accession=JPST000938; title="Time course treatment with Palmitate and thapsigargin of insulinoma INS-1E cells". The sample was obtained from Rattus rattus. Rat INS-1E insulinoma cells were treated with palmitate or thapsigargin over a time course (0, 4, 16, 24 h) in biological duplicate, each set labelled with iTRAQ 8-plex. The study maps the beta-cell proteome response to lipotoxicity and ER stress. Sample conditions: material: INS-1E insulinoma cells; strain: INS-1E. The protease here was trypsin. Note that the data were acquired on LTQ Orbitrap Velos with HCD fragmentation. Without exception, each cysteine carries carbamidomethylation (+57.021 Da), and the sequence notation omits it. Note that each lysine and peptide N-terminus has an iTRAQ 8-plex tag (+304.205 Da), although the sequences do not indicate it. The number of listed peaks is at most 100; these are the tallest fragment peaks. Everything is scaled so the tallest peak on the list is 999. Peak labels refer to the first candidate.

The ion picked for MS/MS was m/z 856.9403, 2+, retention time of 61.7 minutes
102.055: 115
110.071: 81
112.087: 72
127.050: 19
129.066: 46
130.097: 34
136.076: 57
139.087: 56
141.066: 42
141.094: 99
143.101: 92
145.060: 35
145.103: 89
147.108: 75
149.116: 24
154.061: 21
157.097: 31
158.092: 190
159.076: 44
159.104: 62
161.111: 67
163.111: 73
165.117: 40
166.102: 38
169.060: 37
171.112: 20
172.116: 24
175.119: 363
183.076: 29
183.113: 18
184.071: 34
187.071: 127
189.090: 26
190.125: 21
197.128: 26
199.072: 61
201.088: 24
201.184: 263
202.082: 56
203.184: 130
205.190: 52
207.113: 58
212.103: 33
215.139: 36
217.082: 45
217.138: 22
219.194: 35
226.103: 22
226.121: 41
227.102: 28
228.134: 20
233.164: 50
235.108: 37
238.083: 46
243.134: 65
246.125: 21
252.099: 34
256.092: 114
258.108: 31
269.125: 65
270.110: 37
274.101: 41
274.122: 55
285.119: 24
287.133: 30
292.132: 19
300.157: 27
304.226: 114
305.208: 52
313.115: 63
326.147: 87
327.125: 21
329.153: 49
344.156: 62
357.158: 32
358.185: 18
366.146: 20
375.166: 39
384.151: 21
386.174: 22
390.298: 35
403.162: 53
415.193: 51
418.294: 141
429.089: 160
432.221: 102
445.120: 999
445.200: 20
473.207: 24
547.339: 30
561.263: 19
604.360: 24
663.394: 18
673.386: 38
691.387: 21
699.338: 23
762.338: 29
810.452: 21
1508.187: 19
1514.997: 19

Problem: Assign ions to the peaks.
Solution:
175.119: y1
432.221: y4
561.263: y5
762.338: y8
418.294: b1
547.339: b2
604.360: b3
691.387: b4
158.092: y1-NH3
287.133: y2-NH3
344.156: y3-NH3
415.193: y4-NH3
673.386: b4-H2O
390.298: a1
663.394: a4
102.055: imm. E
112.087: imm. R-NH3
305.208: intact tag

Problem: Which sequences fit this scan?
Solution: LEGSFLGGSEAGER, 99%

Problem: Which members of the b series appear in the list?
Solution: b1, b2, b3 and b4.

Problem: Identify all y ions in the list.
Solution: y1, y4, y5 and y8.

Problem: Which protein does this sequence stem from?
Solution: Neurosecretory protein VGF (Vgf, P20156, Rattus norvegicus), residues 285 to 298.

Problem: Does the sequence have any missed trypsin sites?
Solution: Missed sites: 0.